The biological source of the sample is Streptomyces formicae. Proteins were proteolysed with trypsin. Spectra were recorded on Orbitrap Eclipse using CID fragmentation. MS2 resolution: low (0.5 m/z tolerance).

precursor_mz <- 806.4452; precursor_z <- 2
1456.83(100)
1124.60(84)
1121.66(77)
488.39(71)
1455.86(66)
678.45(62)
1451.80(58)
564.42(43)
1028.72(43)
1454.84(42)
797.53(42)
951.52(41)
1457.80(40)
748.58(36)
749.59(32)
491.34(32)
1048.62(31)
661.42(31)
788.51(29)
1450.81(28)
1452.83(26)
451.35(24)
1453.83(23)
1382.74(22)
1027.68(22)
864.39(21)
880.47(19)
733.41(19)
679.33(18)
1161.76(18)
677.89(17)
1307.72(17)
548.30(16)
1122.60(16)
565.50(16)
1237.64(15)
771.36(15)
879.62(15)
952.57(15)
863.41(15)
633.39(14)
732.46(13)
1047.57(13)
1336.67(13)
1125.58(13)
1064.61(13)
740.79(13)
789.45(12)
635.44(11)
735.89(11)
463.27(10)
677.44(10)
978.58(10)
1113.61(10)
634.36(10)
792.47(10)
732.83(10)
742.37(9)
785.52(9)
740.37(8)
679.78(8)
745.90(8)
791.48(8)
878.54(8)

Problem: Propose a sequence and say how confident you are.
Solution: [TMTpro]-WGIAGYGDIVTR, 0.99

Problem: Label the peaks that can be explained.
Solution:
  488.39 y4+
  880.47 y8+
  951.52 y9+
  1064.61 y10+
  1121.66 y11+
  491.34 b1+
  548.30 b2+
  661.42 b3+
  732.46 b4+
  789.45 b5+
  1124.60 b8+
  1237.64 b9+
  1336.67 b10+
  1047.57 y10-NH3+
  463.27 a1+
  633.39 a3+
  797.53 parent-H2O++
  1122.60 y11+ M+1
  1125.58 b8+ M+1

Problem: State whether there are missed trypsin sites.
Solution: No site was missed.

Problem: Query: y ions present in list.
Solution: y4, y8, y9, y10 and y11.

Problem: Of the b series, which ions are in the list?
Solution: b1, b2, b3, b4, b5, b8, b9 and b10.

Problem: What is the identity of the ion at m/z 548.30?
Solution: The ion b2+ gives the peak at m/z 548.30; it corresponds to the first 2 residues (WG), charge 1+.